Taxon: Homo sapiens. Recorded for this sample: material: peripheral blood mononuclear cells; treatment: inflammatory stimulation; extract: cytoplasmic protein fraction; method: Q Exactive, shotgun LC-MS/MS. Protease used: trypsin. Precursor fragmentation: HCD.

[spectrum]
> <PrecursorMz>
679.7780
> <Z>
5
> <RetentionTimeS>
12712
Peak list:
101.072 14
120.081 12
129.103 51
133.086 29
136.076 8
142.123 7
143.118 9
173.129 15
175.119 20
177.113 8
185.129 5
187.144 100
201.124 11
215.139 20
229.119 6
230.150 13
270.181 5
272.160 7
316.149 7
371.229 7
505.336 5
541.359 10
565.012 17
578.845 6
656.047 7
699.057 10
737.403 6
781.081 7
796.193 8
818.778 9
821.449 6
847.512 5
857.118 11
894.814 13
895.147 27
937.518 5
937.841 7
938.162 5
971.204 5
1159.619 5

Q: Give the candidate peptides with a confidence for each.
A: TIGVITKLDLMDEGTDARDVLENKLLPLRR
Confidence: 0.99

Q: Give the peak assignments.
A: 175.119 (y1), 187.144 (a2), 201.124 (int LD-CO), 215.139 (b2), 229.119 (int LD), 230.150 (int TK), 270.181 (int IGV), 272.160 (b3), 371.229 (b4), 505.336 (y8^2), 541.359 (y4), 565.012 (y14^3), 656.047 (y17^3), 699.057 (y18^3), 737.403 (y19^3), 781.081 (y20^3), 818.778 (y21^3), 857.118 (y22^3), 894.814 (y23^3), 895.147 (y23^3 M+1), 937.518 (y24^3), 971.204 (y25^3)

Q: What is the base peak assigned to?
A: The annotation at m/z 187.144 is a2, which stands for the first 2 residues (TI), charge 1+, minus CO.

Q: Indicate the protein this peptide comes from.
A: Dynamin-2 (DNM2, P50570), residues 200 to 229; number of other genes with the same peptide: 2.

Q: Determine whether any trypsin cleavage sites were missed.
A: 4 missed, following K7, R18, K24 and R29.